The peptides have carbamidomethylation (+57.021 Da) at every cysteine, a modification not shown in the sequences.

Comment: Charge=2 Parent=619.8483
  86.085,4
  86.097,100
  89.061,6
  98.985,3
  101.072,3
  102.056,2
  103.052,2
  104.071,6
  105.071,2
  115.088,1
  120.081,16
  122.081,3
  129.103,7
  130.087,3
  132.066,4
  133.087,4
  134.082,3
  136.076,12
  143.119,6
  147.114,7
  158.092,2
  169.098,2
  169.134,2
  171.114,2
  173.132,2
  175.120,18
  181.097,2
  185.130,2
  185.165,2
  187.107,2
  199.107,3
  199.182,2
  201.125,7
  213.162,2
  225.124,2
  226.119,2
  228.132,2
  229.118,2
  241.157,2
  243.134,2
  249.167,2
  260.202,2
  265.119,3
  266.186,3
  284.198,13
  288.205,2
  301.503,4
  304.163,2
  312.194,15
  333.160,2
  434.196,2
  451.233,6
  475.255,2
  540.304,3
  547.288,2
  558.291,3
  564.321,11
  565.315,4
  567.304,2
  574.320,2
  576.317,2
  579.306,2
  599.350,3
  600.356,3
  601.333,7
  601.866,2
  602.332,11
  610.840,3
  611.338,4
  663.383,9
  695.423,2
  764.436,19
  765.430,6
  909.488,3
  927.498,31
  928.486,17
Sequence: (fo)-LGIYTVLFER 85% or something unlisted 15%
Modified residues: formylation on the N-terminus; Elemental formula: C59H91N13O16; Theoretical neutral mass: 1237.6707 Da; Precursor mass error: +9.2 ppm; Bonds covered: 8 of 9; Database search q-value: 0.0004; Protein: Mitochondrial 2-oxoglutarate/malate carrier protein (SLC25A11, Q02978); Position in protein: 99-108; Protein's organism: Homo sapiens; Observed mass: 1237.682 Da; Residues the ladder does not order: L1-G2
Annotation: imm L/I (86.10); imm E (102.06); imm F (120.08); imm Y (136.08); y1-17 (158.09); a2 (171.11); y1 (175.12); b2-18 (181.10); int VL-28 (185.17); b2 (199.11); int TV (201.13); int VL (213.16); int YT (265.12); a3 (284.20); y2 (304.16); b3 (312.19); y3 (451.23); b4 (475.26); y9-18(2+) (540.30); y4-17 (547.29); b5-18 (558.29); y4 (564.32); precursor-18(2+) (610.84); precursor-17(2+) (611.34); y5 (663.38); y6 (764.44); y7-18 (909.49); y7 (927.50)

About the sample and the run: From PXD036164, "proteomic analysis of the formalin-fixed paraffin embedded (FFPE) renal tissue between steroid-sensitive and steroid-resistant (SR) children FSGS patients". organism=Homo sapiens. Recorded for this sample: material: kidney biopsy, formalin-fixed paraffin-embedded; clinical group: focal segmental glomerulosclerosis (children). Enzyme used for proteolysis: trypsin. Mass spectrometer Q Exactive HF, fragmentation HCD.